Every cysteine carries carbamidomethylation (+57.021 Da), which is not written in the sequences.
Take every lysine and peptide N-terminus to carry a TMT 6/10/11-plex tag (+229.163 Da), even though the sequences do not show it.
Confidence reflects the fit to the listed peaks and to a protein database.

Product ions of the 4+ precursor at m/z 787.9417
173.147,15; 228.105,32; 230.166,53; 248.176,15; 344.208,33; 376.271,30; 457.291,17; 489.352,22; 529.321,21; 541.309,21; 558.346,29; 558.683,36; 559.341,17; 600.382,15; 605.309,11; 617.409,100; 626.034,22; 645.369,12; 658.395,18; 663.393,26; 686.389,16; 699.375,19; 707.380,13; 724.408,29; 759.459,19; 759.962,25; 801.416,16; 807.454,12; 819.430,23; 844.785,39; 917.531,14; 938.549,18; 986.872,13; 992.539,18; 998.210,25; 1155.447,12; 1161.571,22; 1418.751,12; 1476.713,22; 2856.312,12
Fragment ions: cleaved tag at 230.166; b1 at 344.208; y1 at 376.271; b2 at 457.291; y2 at 489.352; b3-NH3 at 541.309; y3-NH3 at 600.382; y3 at 617.409; b4 at 645.369; y7++ at 658.395; y11+++ at 663.393; int. DKPE at 699.375; b6-H2O at 801.416; b6 at 819.430; b17+++ at 844.785; b9 at 1161.571; b12 at 1476.713
Sequences that fit: {"NLTSSSLNDISDKPEKDQLK": "99%"}
Monoisotopic mass: 3147.7798 Da
Mass error: -13.4 ppm
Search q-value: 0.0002
Protein match: Electrogenic sodium bicarbonate cotransporter 1 (Slc4a4, O88343)
Position in protein: 252-271

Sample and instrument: The origin of the sample is Mus musculus. Experimental condition: run type: fraction series; material: striatum; mixed conditions: vehicle + L-dopa and sitagliptin + L-dopa; fraction: fraction 03. Protein cleavage by trypsin. Tandem mass spectra were obtained on Orbitrap Exploris 240 by means of HCD fragmentation.